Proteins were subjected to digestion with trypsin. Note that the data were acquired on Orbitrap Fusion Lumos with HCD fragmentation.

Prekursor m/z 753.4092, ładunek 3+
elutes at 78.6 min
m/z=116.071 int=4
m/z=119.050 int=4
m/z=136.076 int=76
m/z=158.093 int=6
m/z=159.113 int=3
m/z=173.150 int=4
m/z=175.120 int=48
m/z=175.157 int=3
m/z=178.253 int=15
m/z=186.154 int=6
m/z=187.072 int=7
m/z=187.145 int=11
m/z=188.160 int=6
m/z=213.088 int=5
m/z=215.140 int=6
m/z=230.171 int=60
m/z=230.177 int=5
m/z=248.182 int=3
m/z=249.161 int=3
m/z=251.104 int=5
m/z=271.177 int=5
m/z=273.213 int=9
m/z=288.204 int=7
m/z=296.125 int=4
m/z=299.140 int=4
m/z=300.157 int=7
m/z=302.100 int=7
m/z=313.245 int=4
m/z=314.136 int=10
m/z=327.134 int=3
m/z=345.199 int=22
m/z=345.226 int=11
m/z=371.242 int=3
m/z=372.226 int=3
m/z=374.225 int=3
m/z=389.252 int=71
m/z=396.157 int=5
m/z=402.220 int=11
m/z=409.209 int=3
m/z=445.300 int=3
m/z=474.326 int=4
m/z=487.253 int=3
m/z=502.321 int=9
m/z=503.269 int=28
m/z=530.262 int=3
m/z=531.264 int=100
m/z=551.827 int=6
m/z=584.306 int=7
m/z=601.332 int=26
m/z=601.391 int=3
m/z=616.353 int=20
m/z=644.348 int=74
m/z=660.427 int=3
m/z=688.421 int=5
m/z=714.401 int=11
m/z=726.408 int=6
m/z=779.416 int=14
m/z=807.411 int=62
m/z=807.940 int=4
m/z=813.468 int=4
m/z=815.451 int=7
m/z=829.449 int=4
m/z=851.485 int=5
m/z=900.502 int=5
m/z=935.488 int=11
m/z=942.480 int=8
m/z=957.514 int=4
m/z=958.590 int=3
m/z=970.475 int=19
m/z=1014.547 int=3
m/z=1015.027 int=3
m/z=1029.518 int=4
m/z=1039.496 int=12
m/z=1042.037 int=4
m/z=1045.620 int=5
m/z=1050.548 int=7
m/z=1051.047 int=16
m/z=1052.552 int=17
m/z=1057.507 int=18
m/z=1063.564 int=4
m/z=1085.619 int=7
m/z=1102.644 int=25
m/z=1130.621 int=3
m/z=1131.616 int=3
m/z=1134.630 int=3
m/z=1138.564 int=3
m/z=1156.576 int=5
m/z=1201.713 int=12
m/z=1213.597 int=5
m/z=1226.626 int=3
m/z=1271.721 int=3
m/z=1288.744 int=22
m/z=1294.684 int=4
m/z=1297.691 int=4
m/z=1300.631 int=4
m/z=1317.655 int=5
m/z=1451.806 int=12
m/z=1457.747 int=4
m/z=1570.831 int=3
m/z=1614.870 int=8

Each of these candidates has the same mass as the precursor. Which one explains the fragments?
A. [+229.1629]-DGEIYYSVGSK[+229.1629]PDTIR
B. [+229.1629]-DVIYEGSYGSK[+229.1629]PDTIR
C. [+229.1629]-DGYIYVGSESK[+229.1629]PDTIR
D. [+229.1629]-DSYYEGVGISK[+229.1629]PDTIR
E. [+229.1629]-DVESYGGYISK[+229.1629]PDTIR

Option A: [+229.1629]-DGEIYYSVGSK[+229.1629]PDTIR.

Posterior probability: 0.99
Assignments:
ion	m/z
immonium Y	136.076
y1-NH3	158.093
y1	175.120
int GE	187.072
int TI-CO	187.145
int PD	213.088
int TI	215.140
cleaved tag	230.171
int YS	251.104
y2-NH3	271.177
y2	288.204
int PDT-H2O	296.125
int YY-CO	299.140
int GEI	300.157
int PDT	314.136
int YY	327.134
b1	345.199
y3-H2O	371.242
y3-NH3	372.226
a2	374.225
y3	389.252
b2	402.220
int SK[+229.1629]	445.300
y4-NH3	487.253
int GSK[+229.1629]	502.321
a3	503.269
b3	531.264
y8++	551.827
y5-NH3	584.306
y5	601.332
int VGSK[+229.1629]	601.391
a4	616.353
b4	644.348
y11++	726.408
a5	779.416
b5	807.411
y12++	807.940
b11++	829.449
b13++	935.488
a6	942.480
y15++	957.514
y6	958.590
b6	970.475
a7	1029.518
b7-H2O	1039.496
y7	1045.620
b7	1057.507
y8-NH3	1085.619
y8	1102.644
b8-H2O	1138.564
b8	1156.576
y9	1201.713
b9	1213.597
y10-NH3	1271.721
y10	1288.744
b10	1300.631
y11	1451.806
y12	1614.870